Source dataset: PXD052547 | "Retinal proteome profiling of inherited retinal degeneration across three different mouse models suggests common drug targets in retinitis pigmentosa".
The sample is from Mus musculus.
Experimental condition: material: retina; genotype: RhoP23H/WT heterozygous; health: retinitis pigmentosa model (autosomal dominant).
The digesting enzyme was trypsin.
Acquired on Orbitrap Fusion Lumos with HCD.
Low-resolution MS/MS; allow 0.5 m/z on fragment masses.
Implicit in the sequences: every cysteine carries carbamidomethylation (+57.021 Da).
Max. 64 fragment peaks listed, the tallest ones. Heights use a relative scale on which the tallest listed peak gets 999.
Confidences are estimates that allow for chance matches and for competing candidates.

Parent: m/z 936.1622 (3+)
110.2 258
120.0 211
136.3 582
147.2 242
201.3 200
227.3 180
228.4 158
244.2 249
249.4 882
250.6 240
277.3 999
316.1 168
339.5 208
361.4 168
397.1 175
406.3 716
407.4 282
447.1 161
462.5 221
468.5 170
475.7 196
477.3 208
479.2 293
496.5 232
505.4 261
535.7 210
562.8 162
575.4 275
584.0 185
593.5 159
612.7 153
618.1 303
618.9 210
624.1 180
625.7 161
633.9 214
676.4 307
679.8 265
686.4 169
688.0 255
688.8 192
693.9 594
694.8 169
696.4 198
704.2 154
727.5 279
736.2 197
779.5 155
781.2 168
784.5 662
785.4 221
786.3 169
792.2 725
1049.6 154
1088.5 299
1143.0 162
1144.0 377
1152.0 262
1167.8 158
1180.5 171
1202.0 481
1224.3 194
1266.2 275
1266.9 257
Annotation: imm. H 110.2; imm. Y 136.3; b2 277.3; b3 406.3; a4 477.3; b4 505.4; y5 575.4; b11++ 693.9; y9 1049.6; y19++ 1152.0; y10 1180.5
First choice: YLEVQYKPQVHIQMTYPLQ[+0.9840]GLTR
Reliability: 0.80
Next best: YLEVQ[+0.9840]YKPQVHIQMTYPLQGLTR (0.05); something unlisted (0.15)
The peaks do not settle the modification site.
Protein match: Cell adhesion molecule 1 (Cadm1, Q8R5M8)
Residues: 239-261
Observed mass: 2805.465 Da